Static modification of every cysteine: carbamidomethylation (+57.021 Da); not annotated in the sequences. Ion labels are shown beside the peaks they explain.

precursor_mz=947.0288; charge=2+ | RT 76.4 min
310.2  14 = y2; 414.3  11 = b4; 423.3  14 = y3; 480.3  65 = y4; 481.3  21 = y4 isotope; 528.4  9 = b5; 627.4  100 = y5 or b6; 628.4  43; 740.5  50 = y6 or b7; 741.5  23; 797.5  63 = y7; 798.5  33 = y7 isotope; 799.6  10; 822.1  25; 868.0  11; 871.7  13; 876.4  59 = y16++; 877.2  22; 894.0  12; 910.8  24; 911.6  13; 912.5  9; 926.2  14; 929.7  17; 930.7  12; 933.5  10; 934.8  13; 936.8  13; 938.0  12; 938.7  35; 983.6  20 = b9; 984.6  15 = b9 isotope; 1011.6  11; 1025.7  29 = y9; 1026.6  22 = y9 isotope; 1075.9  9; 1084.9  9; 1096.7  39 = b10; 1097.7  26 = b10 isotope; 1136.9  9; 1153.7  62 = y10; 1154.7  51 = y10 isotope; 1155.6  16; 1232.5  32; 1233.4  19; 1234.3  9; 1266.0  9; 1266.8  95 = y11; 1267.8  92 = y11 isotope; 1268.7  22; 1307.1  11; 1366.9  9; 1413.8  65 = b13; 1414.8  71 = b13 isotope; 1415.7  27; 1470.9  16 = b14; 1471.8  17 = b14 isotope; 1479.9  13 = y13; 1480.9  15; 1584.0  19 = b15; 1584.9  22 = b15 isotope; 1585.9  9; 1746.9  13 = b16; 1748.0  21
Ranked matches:
1. (carb)-VSALNVLQDLGLFGLYK: strong, 90%
Mods: carbamylation on the N-terminus | Calculated mass: 1892.0407 Da | Precursor mass error: +1.2 ppm | Backbone bonds with an ion: 12 of 16 | Source protein: Electrogenic aspartate/glutamate antiporter SLC25A12, mitochondrial (Slc25a12, Q8BH59) | Taxon: Mus musculus | Observed mass: 1892.043 Da

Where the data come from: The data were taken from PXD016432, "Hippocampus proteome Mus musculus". The biological source of the sample is Mus musculus. Protein cleavage by trypsin. Spectra were acquired by CID fragmentation; the instrument was Orbitrap Fusion ETD. Low-resolution MS/MS; allow 0.5 m/z on fragment masses.